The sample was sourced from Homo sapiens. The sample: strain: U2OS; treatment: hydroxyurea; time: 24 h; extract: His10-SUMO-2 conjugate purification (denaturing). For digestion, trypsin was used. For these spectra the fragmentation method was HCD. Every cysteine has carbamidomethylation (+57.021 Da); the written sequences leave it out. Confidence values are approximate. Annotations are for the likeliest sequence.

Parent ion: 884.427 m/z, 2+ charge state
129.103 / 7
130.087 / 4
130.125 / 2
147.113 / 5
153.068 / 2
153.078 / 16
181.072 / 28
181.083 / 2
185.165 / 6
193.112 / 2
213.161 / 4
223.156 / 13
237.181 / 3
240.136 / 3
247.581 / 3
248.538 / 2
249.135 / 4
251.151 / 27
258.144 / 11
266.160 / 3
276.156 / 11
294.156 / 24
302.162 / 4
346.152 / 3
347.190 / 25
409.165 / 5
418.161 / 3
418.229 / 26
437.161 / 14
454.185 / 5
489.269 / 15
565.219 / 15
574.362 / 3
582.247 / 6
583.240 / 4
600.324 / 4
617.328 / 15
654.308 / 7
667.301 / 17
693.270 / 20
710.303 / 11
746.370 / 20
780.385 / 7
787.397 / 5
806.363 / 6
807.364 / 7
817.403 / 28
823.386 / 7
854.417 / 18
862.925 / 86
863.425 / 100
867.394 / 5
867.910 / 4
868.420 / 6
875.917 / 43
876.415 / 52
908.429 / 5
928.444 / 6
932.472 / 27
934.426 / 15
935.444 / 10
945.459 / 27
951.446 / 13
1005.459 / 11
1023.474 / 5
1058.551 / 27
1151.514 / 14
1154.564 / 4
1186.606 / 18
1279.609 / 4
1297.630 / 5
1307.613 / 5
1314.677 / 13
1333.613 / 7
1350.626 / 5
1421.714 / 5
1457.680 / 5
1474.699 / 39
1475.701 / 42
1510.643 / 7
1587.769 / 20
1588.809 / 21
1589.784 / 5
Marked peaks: 147.11 [y1], 276.16 [y2], 347.19 [y3], 418.23 [y4], 489.27 [y5], 617.33 [y6], 746.37 [y7], 817.40 [y8], 945.46 [y9], 1058.55 [y10], 1186.61 [y11], 1314.68 [y12], 1474.70 [y13], 1587.77 [y14], 181.07 [b1], 294.16 [b2], 454.19 [b3], 582.25 [b4], 710.30 [b5], 823.39 [b6], 951.45 [b7], 1151.51 [b9], 1279.61 [b10], 1350.63 [b11], 129.10 [y1-18], 130.09 [y1-17], 258.14 [y2-18], 928.44 [y9-17], 1297.63 [y12-17], 1457.68 [y13-17], 565.22 [b4-17], 693.27 [b5-17], 806.36 [b6-17], 934.43 [b7-17], 1005.46 [b8-17], 1333.61 [b11-17], 667.30 [b11-17^2], 153.08 [a1], 266.16 [a2], 875.92 [p-17^2], 876.42 [p-17^2 M+1], 1475.70 [y13 M+1]
Ranked matches:
1) [Carbamyl]-HLCQQLQAEQAAAEK: very strong, 99%
PTMs: carbamylation on the N-terminus
Matched intensity: 61%
Measured neutral mass: 1766.839 Da